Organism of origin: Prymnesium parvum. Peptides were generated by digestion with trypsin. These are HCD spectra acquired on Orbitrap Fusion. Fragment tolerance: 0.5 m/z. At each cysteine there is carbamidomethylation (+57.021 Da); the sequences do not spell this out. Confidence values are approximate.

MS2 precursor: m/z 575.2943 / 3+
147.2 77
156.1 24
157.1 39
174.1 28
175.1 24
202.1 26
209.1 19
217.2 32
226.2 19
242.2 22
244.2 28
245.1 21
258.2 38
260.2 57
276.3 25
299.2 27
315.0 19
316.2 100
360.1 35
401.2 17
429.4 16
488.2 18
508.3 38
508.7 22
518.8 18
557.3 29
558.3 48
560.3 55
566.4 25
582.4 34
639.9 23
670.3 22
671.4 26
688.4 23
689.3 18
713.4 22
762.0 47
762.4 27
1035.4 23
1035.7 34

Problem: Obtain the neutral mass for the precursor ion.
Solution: 1722.861 Da = 3 × (m/z − 1.00728).

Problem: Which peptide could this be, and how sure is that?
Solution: GGSPFDKPIHQGVQEK
Confidence: 0.99

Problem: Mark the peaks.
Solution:
147.2 y1+
174.1 a3+
202.1 b3+
258.2 y2-H2O+
276.3 y2+
299.2 b4+
508.3 y13+++
560.3 y5+
582.4 y10++
639.9 y11++
670.3 y6-H2O+
671.4 y6-NH3+ or b7-H2O+
688.4 y6+
713.4 y12++
762.0 y13++
1035.7 y9+

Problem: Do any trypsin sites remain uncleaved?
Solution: No missed sites.

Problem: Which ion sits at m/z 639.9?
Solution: m/z 639.9 is identified as y11++, representing the last 11 residues (DKPIHQGVQEK), charge 2+.

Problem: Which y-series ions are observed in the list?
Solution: y1, y2, y5, y6, y9, y10, y11, y12 and y13.